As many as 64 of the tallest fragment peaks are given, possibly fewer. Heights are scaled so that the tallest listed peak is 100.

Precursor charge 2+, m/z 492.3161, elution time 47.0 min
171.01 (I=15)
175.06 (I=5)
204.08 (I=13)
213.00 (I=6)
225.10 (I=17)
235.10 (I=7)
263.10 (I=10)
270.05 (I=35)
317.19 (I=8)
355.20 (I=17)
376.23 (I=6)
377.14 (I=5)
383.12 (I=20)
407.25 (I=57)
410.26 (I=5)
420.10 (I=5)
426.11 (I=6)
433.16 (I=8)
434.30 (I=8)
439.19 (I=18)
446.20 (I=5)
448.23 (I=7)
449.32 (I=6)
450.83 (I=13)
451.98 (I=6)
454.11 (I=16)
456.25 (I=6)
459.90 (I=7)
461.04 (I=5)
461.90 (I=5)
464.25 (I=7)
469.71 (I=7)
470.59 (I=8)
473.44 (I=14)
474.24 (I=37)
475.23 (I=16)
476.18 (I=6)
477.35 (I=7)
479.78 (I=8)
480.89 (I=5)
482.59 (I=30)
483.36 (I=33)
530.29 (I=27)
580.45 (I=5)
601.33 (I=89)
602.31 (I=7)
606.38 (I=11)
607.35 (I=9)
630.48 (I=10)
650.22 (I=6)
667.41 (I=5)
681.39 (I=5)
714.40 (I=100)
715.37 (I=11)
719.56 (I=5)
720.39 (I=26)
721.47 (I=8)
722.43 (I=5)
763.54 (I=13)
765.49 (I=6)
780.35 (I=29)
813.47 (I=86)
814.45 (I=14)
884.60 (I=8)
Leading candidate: VAVIANVLGK
Posterior probability: 99%
Mods: none | Chemical formula: C45H82N12O12 | Calculated mass: 982.6175 Da | Mass error: +0.1 ppm | Matched intensity: 59% | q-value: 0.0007 | Neutral mass: 982.618 Da | Residues the ladder does not order: N6-V7, G9-K10
Assignments: 204.08 is y2, 317.19 is y3, 530.29 is y5, 601.33 is y6, 714.40 is y7, 813.47 is y8, 407.25 is y8++, 884.60 is y9, 171.01 is b2, 270.05 is b3, 383.12 is b4, 454.11 is b5, 667.41 is b7, 780.35 is b8, 650.22 is b7-NH3, 355.20 is a4, 483.36 is prec-H2O++, 602.31 is y6 M+1, 715.37 is y7 M+1, 814.45 is y8 M+1

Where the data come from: Proteins were digested with trypsin. Spectra from LTQ Orbitrap Velos, fragmentation method CID. Low-resolution MS/MS; allow 0.5 m/z on fragment masses.